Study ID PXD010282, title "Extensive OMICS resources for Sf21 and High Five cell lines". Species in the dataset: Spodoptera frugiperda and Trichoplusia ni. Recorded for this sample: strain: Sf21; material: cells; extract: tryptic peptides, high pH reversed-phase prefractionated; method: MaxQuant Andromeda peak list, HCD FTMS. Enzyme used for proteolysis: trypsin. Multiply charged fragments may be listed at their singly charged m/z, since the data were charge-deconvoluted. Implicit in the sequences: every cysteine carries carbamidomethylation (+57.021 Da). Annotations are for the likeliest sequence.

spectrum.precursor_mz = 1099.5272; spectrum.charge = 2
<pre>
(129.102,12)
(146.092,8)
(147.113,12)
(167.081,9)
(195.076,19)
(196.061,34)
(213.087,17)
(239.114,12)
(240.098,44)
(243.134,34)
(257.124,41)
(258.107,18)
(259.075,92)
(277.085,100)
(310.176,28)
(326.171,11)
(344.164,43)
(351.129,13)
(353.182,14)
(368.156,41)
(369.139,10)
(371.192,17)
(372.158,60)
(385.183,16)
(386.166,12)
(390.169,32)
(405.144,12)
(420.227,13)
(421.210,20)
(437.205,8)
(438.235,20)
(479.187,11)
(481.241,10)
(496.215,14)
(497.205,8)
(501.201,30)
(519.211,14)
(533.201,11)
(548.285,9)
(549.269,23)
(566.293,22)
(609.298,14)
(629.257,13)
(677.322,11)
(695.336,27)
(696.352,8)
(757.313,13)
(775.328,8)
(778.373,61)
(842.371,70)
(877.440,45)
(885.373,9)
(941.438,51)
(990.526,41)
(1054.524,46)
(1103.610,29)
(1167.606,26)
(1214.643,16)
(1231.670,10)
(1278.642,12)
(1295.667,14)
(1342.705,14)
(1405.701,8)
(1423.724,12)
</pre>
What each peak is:
  147.113 y1
  310.176 y2
  438.235 y3
  566.293 y4
  695.336 y5
  842.371 y6
  941.438 y7
  1054.524 y8
  1167.606 y9
  1295.667 y10
  1423.724 y11
  277.085 b2
  390.169 b3
  519.211 b4
  775.328 b6
  129.102 y1-H2O
  420.227 y3-H2O
  421.210 y3-NH3
  548.285 y4-H2O
  549.269 y4-NH3
  677.322 y5-H2O
  778.373 y6-CH4SO
  877.440 y7-CH4SO
  990.526 y8-CH4SO
  1103.610 y9-CH4SO
  1231.670 y10-CH4SO
  1278.642 y10-NH3
  213.087 b2-CH4SO
  259.075 b2-H2O
  326.171 b3-CH4SO
  372.158 b3-H2O
  501.201 b4-H2O
  629.257 b5-H2O
  757.313 b6-H2O
  885.373 b7-H2O
  240.098 int(EQ-H2O)
  243.134 int(IE)
  257.124 int(QQ)
  258.107 int(EQ)
  353.182 int(IEQ-H2O)
  368.156 int(EQQ-H2O)
  371.192 int(IEQ)
  385.183 int(QQQ)
  386.166 int(EQQ)
  405.144 int(M(ox)EQ)
  533.201 int(M(ox)EQQ)
Assignment: EM(ox)IEQQQQLLVM(ox)EQQYK (high, 99%)
Molecular formula: C93H152N24O33S2 | Calculated monoisotopic mass: 2197.0395 Da | Precursor error: +0.2 ppm | Backbone bonds with an ion: 14 of 16 | Order not shown by the fragments: E1-M2